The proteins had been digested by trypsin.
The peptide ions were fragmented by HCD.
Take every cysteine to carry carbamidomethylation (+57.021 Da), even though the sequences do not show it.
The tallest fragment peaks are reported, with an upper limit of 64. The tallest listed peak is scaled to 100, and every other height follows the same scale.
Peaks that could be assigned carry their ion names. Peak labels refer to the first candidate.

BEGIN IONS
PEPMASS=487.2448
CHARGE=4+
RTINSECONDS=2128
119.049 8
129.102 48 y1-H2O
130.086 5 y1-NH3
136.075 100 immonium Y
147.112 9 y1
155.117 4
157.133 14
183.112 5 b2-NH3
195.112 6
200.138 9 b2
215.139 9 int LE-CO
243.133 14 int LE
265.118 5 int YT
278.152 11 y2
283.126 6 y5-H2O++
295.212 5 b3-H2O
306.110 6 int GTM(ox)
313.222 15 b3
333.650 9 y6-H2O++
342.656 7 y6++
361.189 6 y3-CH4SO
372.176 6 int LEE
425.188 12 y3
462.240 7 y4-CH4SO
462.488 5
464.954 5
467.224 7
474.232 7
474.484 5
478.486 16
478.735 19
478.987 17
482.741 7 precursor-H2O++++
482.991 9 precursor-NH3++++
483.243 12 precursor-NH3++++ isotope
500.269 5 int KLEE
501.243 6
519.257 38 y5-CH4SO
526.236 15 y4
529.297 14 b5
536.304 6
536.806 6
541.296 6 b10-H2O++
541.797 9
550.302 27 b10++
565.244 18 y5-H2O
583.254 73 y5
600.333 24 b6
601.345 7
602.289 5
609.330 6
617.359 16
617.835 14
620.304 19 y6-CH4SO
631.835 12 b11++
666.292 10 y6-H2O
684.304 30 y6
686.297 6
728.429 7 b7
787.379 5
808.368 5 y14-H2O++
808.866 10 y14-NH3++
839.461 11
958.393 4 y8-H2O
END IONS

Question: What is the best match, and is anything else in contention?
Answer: KAISEAKLEEYTGTM(ox)MK (85%) / KAISEAKLEEYTGTMM(ox)K (10%)

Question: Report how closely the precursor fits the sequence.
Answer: The theoretical value, m/z 487.2457, yields a relative error of -1.8 ppm.

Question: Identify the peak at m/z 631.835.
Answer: Assignment for m/z 631.835: b11++, i.e. the first 11 residues (KAISEAKLEEY), charge 2+.